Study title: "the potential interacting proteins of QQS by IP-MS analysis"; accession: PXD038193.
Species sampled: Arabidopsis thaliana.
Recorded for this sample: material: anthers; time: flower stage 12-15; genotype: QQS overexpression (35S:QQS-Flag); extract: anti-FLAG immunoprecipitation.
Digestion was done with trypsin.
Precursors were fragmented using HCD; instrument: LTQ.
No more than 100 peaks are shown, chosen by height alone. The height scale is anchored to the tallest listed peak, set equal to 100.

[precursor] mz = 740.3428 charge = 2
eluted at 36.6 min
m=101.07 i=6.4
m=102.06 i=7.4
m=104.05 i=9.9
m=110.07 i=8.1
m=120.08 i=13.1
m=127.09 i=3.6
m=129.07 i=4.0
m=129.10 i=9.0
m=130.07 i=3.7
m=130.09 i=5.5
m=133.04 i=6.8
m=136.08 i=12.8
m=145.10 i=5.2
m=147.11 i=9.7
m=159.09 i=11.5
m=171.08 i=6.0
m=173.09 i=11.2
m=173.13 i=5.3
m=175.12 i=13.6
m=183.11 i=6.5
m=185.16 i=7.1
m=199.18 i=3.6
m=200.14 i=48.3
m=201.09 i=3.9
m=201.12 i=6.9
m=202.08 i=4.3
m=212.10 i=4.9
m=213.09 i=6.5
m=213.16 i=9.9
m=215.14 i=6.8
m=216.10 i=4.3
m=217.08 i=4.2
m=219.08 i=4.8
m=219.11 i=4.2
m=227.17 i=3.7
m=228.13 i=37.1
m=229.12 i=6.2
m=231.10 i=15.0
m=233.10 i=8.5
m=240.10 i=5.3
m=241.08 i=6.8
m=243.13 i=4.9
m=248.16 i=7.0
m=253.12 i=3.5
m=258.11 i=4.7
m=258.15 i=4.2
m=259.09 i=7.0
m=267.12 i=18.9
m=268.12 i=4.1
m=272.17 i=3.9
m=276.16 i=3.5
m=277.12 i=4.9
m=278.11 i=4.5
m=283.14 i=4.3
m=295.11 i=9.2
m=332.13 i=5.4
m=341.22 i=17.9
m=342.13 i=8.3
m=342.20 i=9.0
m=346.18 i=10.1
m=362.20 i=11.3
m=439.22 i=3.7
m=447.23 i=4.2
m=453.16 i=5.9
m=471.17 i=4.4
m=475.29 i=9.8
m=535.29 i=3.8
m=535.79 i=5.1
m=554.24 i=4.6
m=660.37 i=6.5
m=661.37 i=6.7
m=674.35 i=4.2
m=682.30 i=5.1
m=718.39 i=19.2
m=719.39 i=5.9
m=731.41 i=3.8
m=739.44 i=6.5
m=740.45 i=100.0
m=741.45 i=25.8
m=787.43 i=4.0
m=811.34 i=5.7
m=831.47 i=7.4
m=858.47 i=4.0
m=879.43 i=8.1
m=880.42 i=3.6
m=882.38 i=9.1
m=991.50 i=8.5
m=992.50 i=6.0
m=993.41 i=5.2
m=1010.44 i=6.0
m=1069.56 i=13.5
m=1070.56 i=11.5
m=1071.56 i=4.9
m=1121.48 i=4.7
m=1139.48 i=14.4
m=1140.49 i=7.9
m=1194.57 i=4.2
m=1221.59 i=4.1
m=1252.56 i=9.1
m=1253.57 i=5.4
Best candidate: EETEC[+57.0215]LGWLNTK
Confidence: near certain, 99%
Modifications: carbamidomethylation on C5; Formula: C63H98N16O23S; Calculated monoisotopic mass: 1478.6711 Da; Error: -0.1 ppm; Explained intensity: 20%; Bond coverage: 9 of 11; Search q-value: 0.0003; Source protein: UDP-glycosyltransferase 85A3 (UGT85A3, Q9LMF1); Taxon: Arabidopsis thaliana
Peak labels: [(147.11, "y1+"), (248.16, "y2+"), (362.20, "y3+"), (475.29, "y4+"), (661.37, "y5+"), (718.39, "y6+"), (831.47, "y7+"), (991.50, "y8+"), (1221.59, "y10+"), (259.09, "b2+"), (129.10, "y1-H2O+"), (130.09, "y1-NH3+"), (241.08, "b2-H2O+"), (342.13, "b3-H2O+"), (471.17, "b4-H2O+"), (102.06, "a1+"), (231.10, "a2+"), (133.04, "Imm-C(cam)"), (159.09, "Imm-W"), (719.39, "y6+ isotope"), (992.50, "y8+ isotope")]